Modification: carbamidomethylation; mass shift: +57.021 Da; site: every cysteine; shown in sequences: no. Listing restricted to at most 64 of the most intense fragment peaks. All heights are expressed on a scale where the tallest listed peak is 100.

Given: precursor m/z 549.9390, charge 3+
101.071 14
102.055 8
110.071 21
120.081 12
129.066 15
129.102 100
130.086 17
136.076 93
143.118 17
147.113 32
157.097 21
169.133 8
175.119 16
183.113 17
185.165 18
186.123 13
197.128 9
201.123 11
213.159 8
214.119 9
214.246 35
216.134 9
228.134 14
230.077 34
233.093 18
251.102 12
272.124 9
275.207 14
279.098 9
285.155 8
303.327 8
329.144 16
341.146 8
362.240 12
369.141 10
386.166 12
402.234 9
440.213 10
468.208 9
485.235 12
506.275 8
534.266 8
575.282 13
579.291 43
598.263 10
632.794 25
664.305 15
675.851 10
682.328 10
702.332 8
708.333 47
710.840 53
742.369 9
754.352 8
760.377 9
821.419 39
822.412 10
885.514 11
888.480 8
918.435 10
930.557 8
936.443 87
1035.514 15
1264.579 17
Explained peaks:
- y1 +K, 147.113
- y2 +K, 275.207
- y3 +S, 362.240
- y5 +GC, 579.291
- y6 +E, 708.333
- y7 +I, 821.419
- y8 +D, 936.443
- y9 +V, 1035.514
- y10^2+ +N, 575.282
- y11 +D, 1264.579
- y11^2+, 632.794
- y12^2+ +V, 682.328
- y13^2+ +G, 710.840
- y14^2+ +V, 760.377
- b2 +AG, 129.066
- b3 +V, 228.134
- b4 +G, 285.155
- y1-H2O, 129.102
- y1-NH3, 130.086
- y8-H2O, 918.435
- y13-NH3^2+, 702.332
- a2, 101.071
- internal GV, 157.097
- internal NV-CO, 186.123
- internal NV, 214.119
- internal SK, 216.134
- internal DN, 230.077
- internal GVD, 272.124
- internal VDN, 329.144
- internal GVDN, 386.166
- imm E, 102.055
Best candidate: AGVGVDNVDIEGCSKK
Assignment confidence: very strong, 99%
Molecular formula: C67H114N20O26S
Calculated mass: 1646.7934 Da
Precursor error: +1.1 ppm
Share of listed intensity explained: 61%
Order not fixed by the main ion series: A1-G2, G12-C13

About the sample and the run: Conditions of this sample: organism: microbial mat metagenome (Epsilon- and Gammaproteobacteria); material: filamentous microbial biofilm; setting: shallow-water marine gas vent, about 3 m depth; extract: total protein, Laemmli buffer and urea, in-gel trypsin digest; method: label-free nanoLC-MS/MS, C18, Q Exactive HF, data-dependent acquisition. Digestion protease: trypsin.